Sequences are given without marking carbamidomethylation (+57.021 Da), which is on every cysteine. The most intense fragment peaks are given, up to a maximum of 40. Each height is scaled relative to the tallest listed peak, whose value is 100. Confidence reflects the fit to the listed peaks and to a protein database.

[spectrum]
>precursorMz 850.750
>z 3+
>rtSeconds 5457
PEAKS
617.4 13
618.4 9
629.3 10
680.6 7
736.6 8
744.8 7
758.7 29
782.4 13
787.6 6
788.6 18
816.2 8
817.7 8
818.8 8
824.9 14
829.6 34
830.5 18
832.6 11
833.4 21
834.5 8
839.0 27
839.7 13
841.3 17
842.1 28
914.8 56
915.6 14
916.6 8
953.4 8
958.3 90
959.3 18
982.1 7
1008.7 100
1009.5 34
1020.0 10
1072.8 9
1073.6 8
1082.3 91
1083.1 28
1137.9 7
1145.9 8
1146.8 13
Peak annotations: 787.6 = y6, 744.8 = y12++, 914.8 = y15++, 958.3 = y16++, 1008.7 = y17++, 1082.3 = y18++, 818.8 = b15++
Suggested sequence: STAQFTSPEIEAPYLKPEEQER [0.90]
Elemental formula: C112H172N28O40 | Calculated monoisotopic mass: 2549.2286 Da | Backbone bonds with an ion: 7 of 21 | Precursor neutral mass: 2549.228 Da | Residues whose order the peaks leave open: S1-Q4, P8-I10, E11-L15, P17-R22

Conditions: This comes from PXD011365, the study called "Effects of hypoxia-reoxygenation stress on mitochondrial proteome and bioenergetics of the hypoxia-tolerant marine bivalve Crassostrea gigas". Sample source (organism): Magallana gigas. Recorded for this sample: material: gill mitochondria; extract: phosphoprotein-enriched mitochondrial proteins. The peptides come from proteins digested with trypsin. Fragmentation | CID. Low-resolution MS/MS; allow 0.5 m/z on fragment masses.